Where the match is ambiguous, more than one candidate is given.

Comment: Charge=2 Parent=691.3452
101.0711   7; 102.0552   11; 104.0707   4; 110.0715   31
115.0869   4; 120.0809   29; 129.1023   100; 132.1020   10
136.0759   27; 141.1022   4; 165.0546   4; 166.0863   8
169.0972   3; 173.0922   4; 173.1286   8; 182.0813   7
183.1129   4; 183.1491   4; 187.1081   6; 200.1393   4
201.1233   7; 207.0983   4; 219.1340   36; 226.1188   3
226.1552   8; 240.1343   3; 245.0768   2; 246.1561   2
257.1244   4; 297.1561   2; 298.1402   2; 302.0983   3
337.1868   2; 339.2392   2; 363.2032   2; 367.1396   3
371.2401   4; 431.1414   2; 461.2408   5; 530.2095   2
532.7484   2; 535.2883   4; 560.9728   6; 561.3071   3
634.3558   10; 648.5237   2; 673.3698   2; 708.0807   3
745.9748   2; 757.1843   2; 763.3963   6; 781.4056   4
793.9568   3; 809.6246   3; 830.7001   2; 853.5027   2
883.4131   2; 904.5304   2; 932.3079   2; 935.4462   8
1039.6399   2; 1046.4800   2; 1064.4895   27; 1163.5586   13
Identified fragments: 219.13 (y2+); 136.08 (Imm-Y); 1064.49 (b10+); 1163.56 (b11+); 102.06 (Imm-E); 132.10 (y1+); 634.36 (b6+); 935.45 (b9+); 201.12 (y2-H2O+); 763.40 (b7+); 535.29 (b5+); 183.11 (b2-NH3+); 200.14 (b2+); 302.10 (internal-EGD); 1046.48 (b10-H2O+); 363.20 (b3+); 431.14 (internal-EGDE); 532.75 (b10++)
Best candidate: KAYTAVEGDEVSL
Conf.: 99%
Chemical formula: C60H96N14O23; Calculated monoisotopic mass: 1380.6773 Da; Precursor mass error: -1.0 ppm; Share of listed intensity explained: 36%; Cleavages seen: 9 of 12; Stretches of unproven order: K1-A2, T4-A5, G8-D9

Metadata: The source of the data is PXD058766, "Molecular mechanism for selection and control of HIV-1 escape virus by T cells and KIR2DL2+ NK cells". Species in the dataset: Homo sapiens and Human immunodeficiency virus 1. Conditions of this sample: strain: CD4.221-C*12:02; material: B lymphoblastoid cells; treatment: HIV-1 NL4-3 PolV472A infection; genotype: virus Pol V472A mutant; time: 3 days post infection; extract: HLA class I peptides (W6/32 immunoprecipitation); fraction: even fraction pool. The peptides were analyzed without enzymatic digestion. Instrument used: Q Exactive HF.